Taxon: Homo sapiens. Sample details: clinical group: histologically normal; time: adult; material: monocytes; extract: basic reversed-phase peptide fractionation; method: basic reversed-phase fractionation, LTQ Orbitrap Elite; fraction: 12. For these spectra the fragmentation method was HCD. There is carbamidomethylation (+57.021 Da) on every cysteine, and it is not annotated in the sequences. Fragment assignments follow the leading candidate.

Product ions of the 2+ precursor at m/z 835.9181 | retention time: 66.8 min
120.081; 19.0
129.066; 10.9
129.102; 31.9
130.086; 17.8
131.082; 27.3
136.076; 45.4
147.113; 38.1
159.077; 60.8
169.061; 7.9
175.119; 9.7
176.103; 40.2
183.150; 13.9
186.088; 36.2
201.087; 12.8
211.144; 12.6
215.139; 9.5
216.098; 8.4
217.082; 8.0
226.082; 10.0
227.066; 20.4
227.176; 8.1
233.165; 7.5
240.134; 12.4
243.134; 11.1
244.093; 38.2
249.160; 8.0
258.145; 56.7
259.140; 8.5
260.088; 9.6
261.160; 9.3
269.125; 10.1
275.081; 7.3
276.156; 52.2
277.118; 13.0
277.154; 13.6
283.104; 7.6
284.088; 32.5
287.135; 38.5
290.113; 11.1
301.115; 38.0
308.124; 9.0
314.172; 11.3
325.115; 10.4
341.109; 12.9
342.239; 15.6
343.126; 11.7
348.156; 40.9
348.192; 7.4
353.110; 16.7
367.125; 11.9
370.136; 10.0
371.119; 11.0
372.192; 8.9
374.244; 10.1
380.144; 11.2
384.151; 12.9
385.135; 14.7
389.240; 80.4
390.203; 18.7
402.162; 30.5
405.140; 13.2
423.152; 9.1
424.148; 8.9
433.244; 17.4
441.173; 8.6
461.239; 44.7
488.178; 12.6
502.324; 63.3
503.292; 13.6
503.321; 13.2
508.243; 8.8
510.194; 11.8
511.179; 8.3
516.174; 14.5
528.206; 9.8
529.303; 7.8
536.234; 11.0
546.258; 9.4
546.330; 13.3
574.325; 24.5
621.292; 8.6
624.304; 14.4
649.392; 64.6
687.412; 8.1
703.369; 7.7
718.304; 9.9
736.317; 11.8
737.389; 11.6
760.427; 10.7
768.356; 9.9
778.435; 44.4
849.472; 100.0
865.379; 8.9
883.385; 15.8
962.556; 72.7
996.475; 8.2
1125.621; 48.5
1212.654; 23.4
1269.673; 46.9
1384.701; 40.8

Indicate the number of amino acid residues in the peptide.
A total of 15 residues.

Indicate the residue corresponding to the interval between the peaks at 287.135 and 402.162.
Gap: 115.027 | Match: aspartate (D) | Residue mass: 115.027

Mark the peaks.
{"147.113": "y1", "276.156": "y2", "389.240": "y3", "502.324": "y4", "649.392": "y5", "778.435": "y6", "849.472": "y7", "962.556": "y8", "1125.621": "y9", "1212.654": "y10", "1269.673": "y11", "1384.701": "y12", "159.077": "b2", "287.135": "b3", "402.162": "b4", "129.102": "y1-H2O", "130.086": "y1-NH3", "258.145": "y2-H2O", "760.427": "y6-H2O", "269.125": "b3-H2O", "384.151": "b4-H2O", "385.135": "b4-NH3", "441.173": "b5-H2O", "528.206": "b6-H2O", "131.082": "a2", "259.140": "a3", "186.088": "int. GQ", "201.087": "int. AE", "215.139": "int. LE-CO", "216.098": "int. QD-CO", "227.176": "int. LL", "233.165": "int. FL-CO", "243.134": "int. LE", "244.093": "int. QD", "249.160": "int. YL-CO", "260.088": "int. DGS", "261.160": "int. FL", "277.118": "int. EF", "277.154": "int. YL", "290.113": "int. GSY-H2O", "301.115": "int. GQD", "308.124": "int. GSY", "314.172": "int. LAE", "348.156": "int. AEF", "348.192": "int. YLA", "372.192": "int. EFL-H2O", "374.244": "int. FLL", "390.203": "int. EFL", "423.152": "int. DGSY", "461.239": "int. LAEF", "120.081": "imm F", "136.076": "imm Y"}

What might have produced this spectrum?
{"TGQDGSYLAEFLLEK": "99%"}

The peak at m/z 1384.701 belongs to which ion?
m/z: 1384.701 | Ion: y12 | Description: the last 12 residues (DGSYLAEFLLEK), charge 1+

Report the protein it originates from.
GDP-mannose 4,6 dehydratase (GMDS, O60547), residues 32 to 46.